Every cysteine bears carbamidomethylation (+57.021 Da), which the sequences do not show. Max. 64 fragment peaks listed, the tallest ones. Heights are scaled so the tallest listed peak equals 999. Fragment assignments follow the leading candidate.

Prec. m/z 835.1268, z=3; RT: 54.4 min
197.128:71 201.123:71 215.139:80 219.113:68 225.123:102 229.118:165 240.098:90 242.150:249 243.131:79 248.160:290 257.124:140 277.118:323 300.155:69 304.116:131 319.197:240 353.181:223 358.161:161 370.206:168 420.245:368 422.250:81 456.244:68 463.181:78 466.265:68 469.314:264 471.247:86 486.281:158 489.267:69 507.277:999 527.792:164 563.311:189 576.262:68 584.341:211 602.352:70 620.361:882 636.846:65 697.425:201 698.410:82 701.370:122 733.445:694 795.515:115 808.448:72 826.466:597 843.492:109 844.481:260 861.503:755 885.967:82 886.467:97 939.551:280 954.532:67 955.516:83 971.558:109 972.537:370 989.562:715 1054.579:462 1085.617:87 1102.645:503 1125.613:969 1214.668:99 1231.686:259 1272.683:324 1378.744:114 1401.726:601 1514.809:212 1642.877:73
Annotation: 248.16: y2 +TK; 319.20: y3 +A; 420.25: y4 +T; 507.28: y5 +S; 620.36: y6 +L; 733.45: y7 +I; 861.50: y8 +Q; 989.56: y9 +Q; 1102.65: y10 +L; 1231.69: y11 +E; 469.31: b5; 584.34: b6 +D; 697.43: b7 +L; 826.47: b8 +E; 939.55: b9 +I; 1054.58: b10 +D; 527.79: b10++; 1125.61: b11 +A; 563.31: b11++; 1272.68: b12 +F; 636.85: b12++; 1401.73: b13 +E; 701.37: b13++; 1514.81: b14 +L; 1642.88: b15 +Q; 885.97: b16++ +Q; 489.27: y5-H2O; 602.35: y6-H2O; 843.49: y8-H2O; 844.48: y8-NH3; 422.25: y8-H2O++; 971.56: y9-H2O; 972.54: y9-NH3; 486.28: y9-H2O++; 1085.62: y10-NH3; 1214.67: y11-NH3; 808.45: b8-H2O; 201.12: int. LS; 219.11: int. AF; 229.12: int. DL; 242.15: int. LQ; 257.12: int. QQ; 277.12: int. FE; 300.16: int. IDA; 358.16: int. DLE; 370.21: int. LQQ; 463.18: int. DAFE; 471.25: int. DLEI; 886.47: b16++ 13C
ID: KLAGVDLEIDAFELQQILSTATK - 0.99
PTMs: none
Chemical formula: C112H187N27O37
Precursor mass error: +0.2 ppm
Share of listed intensity explained: 90%
Bonds covered: 17 of 22
Order not fixed by the main ion series: K1-V5, T22-K23

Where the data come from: The sample derives from Pocillopora acuta. Sample details: material: whole larvae (pool of 10); time: planula larva. Digestion enzyme: trypsin. The spectra come from Q Exactive HF, and fragmentation was by HCD.